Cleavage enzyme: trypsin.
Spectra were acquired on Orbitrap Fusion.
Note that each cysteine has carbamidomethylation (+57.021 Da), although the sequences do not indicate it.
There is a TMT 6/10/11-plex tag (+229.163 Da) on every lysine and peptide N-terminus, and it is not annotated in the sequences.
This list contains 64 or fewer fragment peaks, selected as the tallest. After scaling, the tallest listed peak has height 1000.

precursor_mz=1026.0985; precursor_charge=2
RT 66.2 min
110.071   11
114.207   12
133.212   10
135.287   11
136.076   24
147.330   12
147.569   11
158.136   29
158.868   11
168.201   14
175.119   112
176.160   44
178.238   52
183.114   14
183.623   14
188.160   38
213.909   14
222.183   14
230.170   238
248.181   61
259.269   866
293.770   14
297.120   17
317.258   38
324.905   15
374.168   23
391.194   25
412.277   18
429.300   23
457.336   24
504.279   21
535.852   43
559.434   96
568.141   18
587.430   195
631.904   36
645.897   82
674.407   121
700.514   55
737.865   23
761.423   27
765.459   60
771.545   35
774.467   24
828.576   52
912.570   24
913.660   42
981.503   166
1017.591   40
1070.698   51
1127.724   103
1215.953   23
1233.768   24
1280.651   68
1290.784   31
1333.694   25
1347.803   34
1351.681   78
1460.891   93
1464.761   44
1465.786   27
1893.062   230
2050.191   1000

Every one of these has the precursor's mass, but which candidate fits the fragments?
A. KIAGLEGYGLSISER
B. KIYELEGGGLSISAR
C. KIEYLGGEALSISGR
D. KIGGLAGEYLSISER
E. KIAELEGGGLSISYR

Answer A: KIAGLEGYGLSISER.

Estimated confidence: 99%
Fragment assignments: y1 at 175.12; y3 at 391.19; y4 at 504.28; y7 at 761.42; y9 at 981.50; y12 at 1280.65; y13 at 1351.68; y14 at 1464.76; b1 at 587.43; b2 at 700.51; b3 at 771.55; b4 at 828.58; b6 at 1070.70; b7 at 1127.72; b8 at 1290.78; b8(2+) at 645.90; b9 at 1347.80; b9(2+) at 674.41; b10 at 1460.89; b11(2+) at 774.47; y3-NH3 at 374.17; b11-H2O(2+) at 765.46; a1 at 559.43; p-NH3(2+) at 1017.59; Imm-Y at 136.08; intact tag at 230.17